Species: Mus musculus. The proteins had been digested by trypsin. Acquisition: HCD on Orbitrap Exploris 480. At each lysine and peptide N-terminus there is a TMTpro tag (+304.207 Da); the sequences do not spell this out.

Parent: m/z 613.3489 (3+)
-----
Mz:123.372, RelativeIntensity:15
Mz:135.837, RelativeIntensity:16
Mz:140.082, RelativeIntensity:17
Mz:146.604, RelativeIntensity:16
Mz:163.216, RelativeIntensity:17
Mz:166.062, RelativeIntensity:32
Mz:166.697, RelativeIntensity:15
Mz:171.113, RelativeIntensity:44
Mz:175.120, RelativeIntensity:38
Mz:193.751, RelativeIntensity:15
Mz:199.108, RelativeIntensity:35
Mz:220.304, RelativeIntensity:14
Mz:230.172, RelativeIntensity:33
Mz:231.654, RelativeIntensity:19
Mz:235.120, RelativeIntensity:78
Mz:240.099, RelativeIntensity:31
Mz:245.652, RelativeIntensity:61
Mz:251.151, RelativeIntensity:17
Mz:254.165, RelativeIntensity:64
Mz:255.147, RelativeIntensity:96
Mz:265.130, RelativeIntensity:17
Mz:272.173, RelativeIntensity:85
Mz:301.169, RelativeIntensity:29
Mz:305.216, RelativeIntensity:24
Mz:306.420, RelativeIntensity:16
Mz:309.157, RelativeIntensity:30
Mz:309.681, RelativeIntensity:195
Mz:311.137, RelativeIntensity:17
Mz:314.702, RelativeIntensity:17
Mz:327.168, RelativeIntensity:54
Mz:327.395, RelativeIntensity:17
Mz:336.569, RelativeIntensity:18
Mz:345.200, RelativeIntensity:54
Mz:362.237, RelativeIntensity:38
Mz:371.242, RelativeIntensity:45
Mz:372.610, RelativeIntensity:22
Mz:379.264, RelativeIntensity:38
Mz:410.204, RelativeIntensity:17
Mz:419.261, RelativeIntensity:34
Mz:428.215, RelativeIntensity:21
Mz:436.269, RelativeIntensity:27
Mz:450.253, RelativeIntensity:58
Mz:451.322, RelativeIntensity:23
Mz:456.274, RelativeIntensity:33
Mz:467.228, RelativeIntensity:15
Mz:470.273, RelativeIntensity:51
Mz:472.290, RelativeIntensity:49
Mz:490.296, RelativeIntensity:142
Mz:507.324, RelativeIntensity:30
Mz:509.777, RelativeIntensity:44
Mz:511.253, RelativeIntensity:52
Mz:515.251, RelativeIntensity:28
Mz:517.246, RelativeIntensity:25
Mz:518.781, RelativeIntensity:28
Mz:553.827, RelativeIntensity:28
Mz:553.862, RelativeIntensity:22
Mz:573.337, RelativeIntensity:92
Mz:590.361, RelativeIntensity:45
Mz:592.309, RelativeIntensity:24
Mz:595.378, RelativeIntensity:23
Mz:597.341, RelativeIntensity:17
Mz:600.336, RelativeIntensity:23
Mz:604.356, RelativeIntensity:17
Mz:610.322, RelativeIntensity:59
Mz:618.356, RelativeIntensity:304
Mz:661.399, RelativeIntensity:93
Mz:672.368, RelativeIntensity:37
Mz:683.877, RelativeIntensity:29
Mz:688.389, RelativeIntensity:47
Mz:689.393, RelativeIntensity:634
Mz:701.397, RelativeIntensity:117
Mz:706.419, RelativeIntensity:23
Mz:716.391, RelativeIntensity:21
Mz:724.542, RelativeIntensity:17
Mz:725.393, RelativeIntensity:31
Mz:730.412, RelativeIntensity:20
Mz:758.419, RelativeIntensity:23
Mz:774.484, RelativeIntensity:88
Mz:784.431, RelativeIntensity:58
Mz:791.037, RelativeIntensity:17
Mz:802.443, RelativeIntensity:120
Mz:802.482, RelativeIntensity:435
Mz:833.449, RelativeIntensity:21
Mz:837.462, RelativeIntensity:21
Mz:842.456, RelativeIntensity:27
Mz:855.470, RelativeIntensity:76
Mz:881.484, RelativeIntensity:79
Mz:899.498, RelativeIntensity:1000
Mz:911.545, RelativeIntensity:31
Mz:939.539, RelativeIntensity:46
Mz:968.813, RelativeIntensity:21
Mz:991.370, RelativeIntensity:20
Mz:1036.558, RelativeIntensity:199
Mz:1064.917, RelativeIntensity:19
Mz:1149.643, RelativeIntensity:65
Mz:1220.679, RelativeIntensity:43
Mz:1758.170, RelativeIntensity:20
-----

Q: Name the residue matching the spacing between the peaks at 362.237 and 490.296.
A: Observed difference: 128.059. Matching residue: glutamine (Q). Residue mass: 128.059.

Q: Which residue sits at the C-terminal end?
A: Arginine, R.

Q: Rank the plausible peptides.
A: GQQALHPTQTTVPR (confidence 99%)

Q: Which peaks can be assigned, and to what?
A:
175.120	y1
272.173	y2
371.242	y3
472.290	y4
573.337	y5
701.397	y6
802.443	y7
899.498	y8
450.253	y8++
1036.558	y9
518.781	y9++
1149.643	y10
1220.679	y11
362.237	b1
490.296	b2
618.356	b3
689.393	b4
802.482	b5
939.539	b6
470.273	b6++
683.877	b10++
255.147	y2-NH3
784.431	y7-H2O
881.484	y8-H2O
509.777	y9-H2O++
672.368	b4-NH3
725.393	b11-H2O++
590.361	a3
661.399	a4
774.484	a5
911.545	a6
171.113	PT-CO internal
199.108	PT internal
235.120	HP internal
251.151	LH internal
309.157	PTQ-H2O internal
327.168	PTQ internal
428.215	PTQT internal
305.216	whole tag

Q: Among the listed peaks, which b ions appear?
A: b1, b2, b3, b4, b5, b6 and b10.

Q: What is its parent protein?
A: Proline rich 36 (Prr36, E9PV26), residues 313 to 326.

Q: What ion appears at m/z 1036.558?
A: The annotation at m/z 1036.558 is y9, which stands for the last 9 residues (HPTQTTVPR), charge 1+.

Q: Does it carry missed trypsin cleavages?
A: No site was missed.